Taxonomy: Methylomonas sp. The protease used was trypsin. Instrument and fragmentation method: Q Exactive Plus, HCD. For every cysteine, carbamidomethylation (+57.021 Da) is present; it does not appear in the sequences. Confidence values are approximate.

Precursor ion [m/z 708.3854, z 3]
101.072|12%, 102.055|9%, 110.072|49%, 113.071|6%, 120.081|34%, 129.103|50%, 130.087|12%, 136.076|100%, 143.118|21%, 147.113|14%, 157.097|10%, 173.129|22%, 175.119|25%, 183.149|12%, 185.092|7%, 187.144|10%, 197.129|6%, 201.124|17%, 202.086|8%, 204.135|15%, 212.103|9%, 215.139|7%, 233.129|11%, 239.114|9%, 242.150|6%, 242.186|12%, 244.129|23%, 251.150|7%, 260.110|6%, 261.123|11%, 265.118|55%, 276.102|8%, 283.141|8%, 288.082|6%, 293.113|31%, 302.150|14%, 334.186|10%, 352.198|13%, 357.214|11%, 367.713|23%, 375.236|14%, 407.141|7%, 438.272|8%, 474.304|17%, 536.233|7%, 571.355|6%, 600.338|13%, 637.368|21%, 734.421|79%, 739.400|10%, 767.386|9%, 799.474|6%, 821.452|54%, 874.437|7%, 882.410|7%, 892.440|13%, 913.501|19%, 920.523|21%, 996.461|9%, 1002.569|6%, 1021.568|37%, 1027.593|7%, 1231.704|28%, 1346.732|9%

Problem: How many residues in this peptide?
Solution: 19 residues in total.

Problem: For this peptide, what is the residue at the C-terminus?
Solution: Arginine (R).

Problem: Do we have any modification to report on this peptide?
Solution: No modifications to list.

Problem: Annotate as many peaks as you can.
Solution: 102.055 (immonium E) | 129.103 (internal GV-CO) | 136.076 (immonium Y) | 157.097 (internal GV) | 173.129 (internal TV-CO) | 175.119 (y1) | 185.092 (internal SP) | 187.144 (internal IT-CO) | 197.129 (internal IT-H2O) | 201.124 (internal TV) | 215.139 (internal IT) | 233.129 (internal PY-CO) | 242.186 (internal IK) | 244.129 (internal KD) | 261.123 (internal PY) | 265.118 (a2) | 293.113 (b2) | 357.214 (internal IKD) | 367.713 (y6 2+) | 375.236 (y3) | 474.304 (y4) | 536.233 (b5) | 637.368 (y5) | 734.421 (y6) | 821.452 (y7) | 874.437 (b8-H2O) | 892.440 (b8) | 920.523 (y8) | 1021.568 (y9) | 1231.704 (y11) | 1346.732 (y12)

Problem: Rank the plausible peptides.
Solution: YESGVIKDPITVSPYVTVR
Posterior probability: 99%

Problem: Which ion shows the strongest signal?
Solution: The peak at m/z 136.076 comes from immonium Y, that is, the immonium ion of tyrosine.

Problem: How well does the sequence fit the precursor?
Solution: A theoretical m/z of 708.3843 puts the error at +1.6 ppm.

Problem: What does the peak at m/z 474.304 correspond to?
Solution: Peak m/z 474.304 -> y4: the last 4 residues (VTVR), charge 1+.

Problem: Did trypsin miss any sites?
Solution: Missed sites: 1, after K7.